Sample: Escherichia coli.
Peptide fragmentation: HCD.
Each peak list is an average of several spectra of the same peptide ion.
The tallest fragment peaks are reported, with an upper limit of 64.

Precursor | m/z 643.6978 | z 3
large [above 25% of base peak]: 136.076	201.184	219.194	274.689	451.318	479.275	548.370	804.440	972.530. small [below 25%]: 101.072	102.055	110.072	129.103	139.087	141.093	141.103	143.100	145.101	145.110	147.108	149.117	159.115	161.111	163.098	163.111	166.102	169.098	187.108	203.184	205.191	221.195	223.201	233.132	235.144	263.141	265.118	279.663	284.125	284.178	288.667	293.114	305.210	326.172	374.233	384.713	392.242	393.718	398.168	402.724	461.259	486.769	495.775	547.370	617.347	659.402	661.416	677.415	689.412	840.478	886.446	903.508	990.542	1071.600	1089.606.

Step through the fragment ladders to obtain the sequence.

The 3+ precursor at m/z 643.6978 corresponds to a neutral mass of 1928.072 Da.

The y series is read from the C-terminus and starts from water plus a proton (19.018):
y1 451.318: +432.300 = K(+304.21)
y2 548.370: +97.052 = P
y3 677.415: +129.045 = E
y4 840.478: +163.063 = Y
Gap from the last y ion to MH+: 1088.60 = unidentified residues

With a proton (1.007) as the starting point, the b ladder from the N-terminus reads:
b1 392.242: +391.235 = S with the terminal +304.21
b2 479.275: +87.033 = S
b4 689.412: +210.137 = a mass that would fit L/I + P
b5 804.440: +115.028 = D
b6 903.508: +99.068 = V
b7 990.542: +87.034 = S
b8 1089.606: +99.064 = V

From these steps alone: (itraq8)-SS[gap 210.137]DVSVYEPK(itraq8).

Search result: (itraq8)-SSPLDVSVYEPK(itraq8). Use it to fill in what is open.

Gap 210.137 -> PL (210.137)
Calculated mass 1928.072 Da; observed 1928.072 Da.

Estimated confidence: almost certain, 99%
Fragment assignments:
* 451.318 = y1
* 548.370 = y2
* 274.689 = y2++
* 677.415 = y3
* 840.478 = y4
* 392.242 = b1
* 479.275 = b2
* 689.412 = b4
* 804.440 = b5
* 903.508 = b6
* 990.542 = b7
* 1089.606 = b8
* 659.402 = y3-H2O
* 972.530 = b7-H2O
* 1071.600 = b8-H2O
* 661.416 = a4
* 159.115 = int. VS-CO
* 169.098 = int. VS-H2O
* 187.108 = int. VS
* 235.144 = int. VY-CO
* 263.141 = int. VY
* 265.118 = int. YE-CO
* 293.114 = int. YE
* 326.172 = int. PLD
* 102.055 = imm E
* 136.076 = imm Y
* 305.210 = whole tag